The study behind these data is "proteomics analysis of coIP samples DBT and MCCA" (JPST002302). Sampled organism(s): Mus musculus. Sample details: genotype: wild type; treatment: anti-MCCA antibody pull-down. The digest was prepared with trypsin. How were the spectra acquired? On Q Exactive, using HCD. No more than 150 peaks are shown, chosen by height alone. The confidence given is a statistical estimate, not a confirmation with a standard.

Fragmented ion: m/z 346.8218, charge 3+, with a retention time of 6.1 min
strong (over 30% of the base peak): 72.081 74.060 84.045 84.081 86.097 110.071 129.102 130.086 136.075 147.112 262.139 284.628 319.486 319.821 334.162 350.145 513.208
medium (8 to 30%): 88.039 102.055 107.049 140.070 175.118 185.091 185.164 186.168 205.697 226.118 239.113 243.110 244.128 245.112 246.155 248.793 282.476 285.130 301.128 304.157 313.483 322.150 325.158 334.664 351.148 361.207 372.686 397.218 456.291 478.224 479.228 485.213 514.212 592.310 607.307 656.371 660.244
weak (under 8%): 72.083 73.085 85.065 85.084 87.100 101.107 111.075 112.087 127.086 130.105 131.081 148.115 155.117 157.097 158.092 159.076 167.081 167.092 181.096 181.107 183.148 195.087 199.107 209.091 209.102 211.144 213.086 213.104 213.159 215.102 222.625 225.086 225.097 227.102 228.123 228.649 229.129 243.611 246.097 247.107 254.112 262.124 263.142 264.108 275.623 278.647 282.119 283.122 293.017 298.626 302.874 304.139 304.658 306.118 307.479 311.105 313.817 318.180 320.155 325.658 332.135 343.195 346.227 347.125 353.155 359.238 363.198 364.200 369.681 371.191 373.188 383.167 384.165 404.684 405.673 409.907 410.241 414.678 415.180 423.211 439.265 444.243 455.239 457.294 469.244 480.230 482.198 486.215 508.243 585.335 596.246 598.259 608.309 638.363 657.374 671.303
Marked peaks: y1 (147.112) | y1^2 (74.060) | y2 (262.139) | y3 (361.207) | y3^2 (181.107) | y4 (508.243) | y5 (671.303) | y6^2 (404.684) | y1-18 (129.102) | y1-17 (130.086) | y2-18 (244.128) | y2-17 (245.112) | y3-18 (343.195) | y4-64 (444.243) | y5-64 (607.307) | y6-64^2 (372.686) | b2-18 (213.086) | b3-18 (350.145) | b4-18 (513.208) | b5-18 (660.244) | a1 (102.055) | V immonium (72.081) | E-18 immonium (84.045) | K-17 immonium (84.081) | D immonium (88.039) | K immonium (101.107) | H immonium (110.071) | Y immonium (136.075) | V immonium iso1 (73.085) | K-17 immonium iso1 (85.084) | H immonium iso1 (111.075) | y1-18 iso1 (130.105) | y1 iso1 (148.115) | y2 iso1 (263.142) | b3-18 iso1 (351.148) | y6-64^2 iso1 (373.188) | b4-18 iso1 (514.212) | y5-64 iso1 (608.309)
Proposed sequence: ETHYM(+15.99)VDK
Conf.: very high
Lower-ranked matches: none in contention
Elemental formula: C44H67N11O16S; Mass error: -5.0 ppm; Intensity explained: 48%; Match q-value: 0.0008; Neutral mass: 1037.444 Da; Stretches of unproven order: E1-T2